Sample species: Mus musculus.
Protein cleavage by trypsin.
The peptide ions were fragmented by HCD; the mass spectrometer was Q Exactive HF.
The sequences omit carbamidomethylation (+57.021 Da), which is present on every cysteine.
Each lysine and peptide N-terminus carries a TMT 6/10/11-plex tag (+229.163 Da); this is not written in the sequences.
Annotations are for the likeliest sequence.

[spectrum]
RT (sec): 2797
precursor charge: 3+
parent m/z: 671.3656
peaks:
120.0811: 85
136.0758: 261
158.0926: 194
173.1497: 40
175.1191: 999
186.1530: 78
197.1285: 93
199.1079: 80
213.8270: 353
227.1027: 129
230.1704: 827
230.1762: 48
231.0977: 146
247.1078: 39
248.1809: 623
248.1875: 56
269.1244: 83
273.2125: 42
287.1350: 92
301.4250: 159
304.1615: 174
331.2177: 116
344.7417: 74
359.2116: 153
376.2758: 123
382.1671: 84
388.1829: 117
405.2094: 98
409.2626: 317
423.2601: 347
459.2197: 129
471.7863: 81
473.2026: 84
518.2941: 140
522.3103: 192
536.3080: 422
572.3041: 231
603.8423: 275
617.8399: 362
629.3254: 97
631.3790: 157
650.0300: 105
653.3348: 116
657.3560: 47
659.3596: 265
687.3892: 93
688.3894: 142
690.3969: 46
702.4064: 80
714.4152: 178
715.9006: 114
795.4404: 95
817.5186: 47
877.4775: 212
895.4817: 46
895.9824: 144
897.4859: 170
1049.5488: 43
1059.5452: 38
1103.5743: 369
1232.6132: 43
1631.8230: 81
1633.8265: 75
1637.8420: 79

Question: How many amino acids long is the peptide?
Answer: Length: 12 residues.

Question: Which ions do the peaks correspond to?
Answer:
mz,ion
136.0758,Y immonium
158.0926,y1-17
175.1191,y1
230.1704,cleaved tag
287.1350,y2-17
304.1615,y2
331.2177,a1
359.2116,b1
388.1829,y3-17
405.2094,y3
423.2601,b3^2
471.7863,b4^2
518.2941,y4
536.3080,b5^2
617.8399,b6^2
631.3790,y5
650.0300,parent-64^3
714.4152,y6-64
795.4404,b9-18^2
817.5186,a3
877.4775,y7-64
1103.5743,y9-64
1232.6132,y10-64

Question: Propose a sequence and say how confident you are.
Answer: EKEPEYM[+15.9949]LLTER
Conf.: 0.99
Other possibilities: n/a

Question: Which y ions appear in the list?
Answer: y1, y2, y3, y4 and y5.

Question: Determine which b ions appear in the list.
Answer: b1, b3, b4, b5 and b6.

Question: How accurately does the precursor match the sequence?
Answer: Theoretical m/z = 671.3640, thus error = +2.4 ppm.

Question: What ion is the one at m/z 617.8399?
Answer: Peak m/z 617.8399 -> b6^2: the first 6 residues (EKEPEY), charge 2+.